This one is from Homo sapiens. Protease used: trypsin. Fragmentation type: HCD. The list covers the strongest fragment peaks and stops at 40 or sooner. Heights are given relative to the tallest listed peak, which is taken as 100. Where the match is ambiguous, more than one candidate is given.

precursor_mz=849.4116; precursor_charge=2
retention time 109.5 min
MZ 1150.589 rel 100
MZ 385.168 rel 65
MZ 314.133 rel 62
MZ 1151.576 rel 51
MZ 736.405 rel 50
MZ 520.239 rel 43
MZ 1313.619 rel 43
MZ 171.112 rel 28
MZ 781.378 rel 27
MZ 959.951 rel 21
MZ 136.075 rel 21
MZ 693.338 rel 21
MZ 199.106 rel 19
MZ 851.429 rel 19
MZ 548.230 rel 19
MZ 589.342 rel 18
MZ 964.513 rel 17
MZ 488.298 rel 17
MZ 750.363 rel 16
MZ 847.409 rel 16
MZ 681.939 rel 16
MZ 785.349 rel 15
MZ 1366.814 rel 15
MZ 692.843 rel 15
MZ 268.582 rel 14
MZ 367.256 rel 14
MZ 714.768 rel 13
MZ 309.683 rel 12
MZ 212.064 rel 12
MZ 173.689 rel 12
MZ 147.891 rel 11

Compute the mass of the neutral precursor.
Multiplying (m/z − 1.00728) by 2 gives a neutral mass of 1696.809 Da.

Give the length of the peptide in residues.
16 residues long.

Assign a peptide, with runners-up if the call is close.
- PTDAYGELDFTGAGRK, confident

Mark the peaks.
1150.589 is y11 | 385.168 is b4 | 314.133 is b3 | 736.405 is y7 | 520.239 is a5 | 1313.619 is y12 | 171.112 is a2 | 136.075 is immonium Y | 199.106 is b2 | 851.429 is y8 | 548.230 is b5 | 589.342 is y6 | 964.513 is y9 | 488.298 is y5 | 750.363 is y14^2+ | 692.843 is y13^2+

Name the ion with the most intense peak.
m/z 1150.589 corresponds to y11, i.e. the last 11 residues (GELDFTGAGRK), charge 1+.

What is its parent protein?
Transient receptor potential cation channel subfamily M member 4 (TRPM4, Q8TD43), residues 71 to 86.

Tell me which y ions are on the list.
y5, y6, y7, y8, y9, y11, y12, y13 and y14.